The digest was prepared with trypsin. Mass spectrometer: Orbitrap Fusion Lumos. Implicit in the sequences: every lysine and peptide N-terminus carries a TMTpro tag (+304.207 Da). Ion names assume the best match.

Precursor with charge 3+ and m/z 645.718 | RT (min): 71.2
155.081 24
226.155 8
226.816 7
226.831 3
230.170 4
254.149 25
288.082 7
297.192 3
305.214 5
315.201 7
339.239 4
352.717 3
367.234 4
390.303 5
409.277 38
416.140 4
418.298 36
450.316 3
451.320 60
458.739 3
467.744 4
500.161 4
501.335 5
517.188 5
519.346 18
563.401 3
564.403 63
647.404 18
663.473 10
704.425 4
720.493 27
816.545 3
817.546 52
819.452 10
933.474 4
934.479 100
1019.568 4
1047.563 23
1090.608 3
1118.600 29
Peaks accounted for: {"internal PG": 155.081, "internal PGV": 254.149, "internal GDD": 288.082, "intact tag": 305.214, "internal PGVL": 367.234, "a1": 390.303, "y5++": 409.277, "internal QGDD": 416.140, "b1": 418.298, "y1": 451.320, "y7++": 501.335, "b2": 519.346, "y2": 564.403, "b3": 647.404, "y3": 663.473, "b4": 704.425, "y4": 720.493, "y5": 817.546, "b5": 819.452, "b6": 934.479, "a7": 1019.568, "b7": 1047.563, "a8": 1090.608, "b8": 1118.600}
Interpretation: ITQGDDLAPGVLK, probability 0.99
Modifications: only the fixed ones
Molecular formula: C74[13C]14H149N17[15N]4O26
Theoretical neutral mass: 1934.1334 Da
Intensity explained: 89%
Bond coverage: 12 of 12
Measured neutral mass: 1934.132 Da
Order not fixed by the main ion series: none